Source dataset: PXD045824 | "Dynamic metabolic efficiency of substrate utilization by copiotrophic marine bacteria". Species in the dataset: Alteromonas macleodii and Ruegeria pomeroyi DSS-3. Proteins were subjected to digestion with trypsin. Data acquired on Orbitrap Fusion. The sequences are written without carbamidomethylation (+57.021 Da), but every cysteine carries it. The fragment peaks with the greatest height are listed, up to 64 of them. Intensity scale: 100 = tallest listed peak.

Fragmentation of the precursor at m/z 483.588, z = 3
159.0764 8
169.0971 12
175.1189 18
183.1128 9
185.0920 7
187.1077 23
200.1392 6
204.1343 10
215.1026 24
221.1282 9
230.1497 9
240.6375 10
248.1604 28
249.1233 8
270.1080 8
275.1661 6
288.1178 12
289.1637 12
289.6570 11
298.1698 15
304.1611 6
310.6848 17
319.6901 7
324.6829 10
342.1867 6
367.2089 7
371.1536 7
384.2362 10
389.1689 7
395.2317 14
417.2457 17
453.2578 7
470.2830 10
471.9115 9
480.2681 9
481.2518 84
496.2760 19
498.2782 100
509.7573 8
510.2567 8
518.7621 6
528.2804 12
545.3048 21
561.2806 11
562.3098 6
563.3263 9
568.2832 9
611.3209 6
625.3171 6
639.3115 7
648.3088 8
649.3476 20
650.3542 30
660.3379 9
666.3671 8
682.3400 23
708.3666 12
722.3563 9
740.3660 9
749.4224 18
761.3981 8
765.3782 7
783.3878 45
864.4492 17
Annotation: [(248.1604, "y2+ +TK"), (395.2317, "y3+ +F"), (496.2760, "y4+ +T"), (625.3171, "y5+ +E"), (682.3400, "y6+ +G"), (783.3878, "y7+ +T"), (611.3209, "y11++"), (384.2362, "b3+ +QVR"), (498.2782, "b4+ +N"), (298.1698, "b5++ +P"), (666.3671, "b6+ +A"), (230.1497, "y2-H2O+"), (304.1611, "y5-H2O++"), (765.3782, "y7-H2O+"), (367.2089, "b3-NH3+"), (480.2681, "b4-H2O+"), (481.2518, "b4-NH3+"), (240.6375, "b4-H2O++"), (289.1637, "b5-H2O++"), (289.6570, "b5-NH3++"), (649.3476, "b6-NH3+"), (324.6829, "b6-H2O++"), (518.7621, "b10-H2O++"), (200.1392, "a2+"), (470.2830, "a4+"), (159.0764, "internal TG"), (169.0971, "internal PA"), (221.1282, "internal TF-CO"), (249.1233, "internal TF"), (270.1080, "internal TGE-H2O"), (288.1178, "internal TGE"), (389.1689, "internal TGET")]
Top candidate: QVRNPATGETFTK
P(correct): 99%
Modifications: none
Theoretical neutral mass: 1447.7419 Da
Backbone bonds with an ion: 10 of 12
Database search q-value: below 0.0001
Source protein: DNA-binding protein HU (hup, Q5LM20)
Residues: 59-71
Species: Ruegeria pomeroyi
Order not shown by the fragments: Q1-V2, T12-K13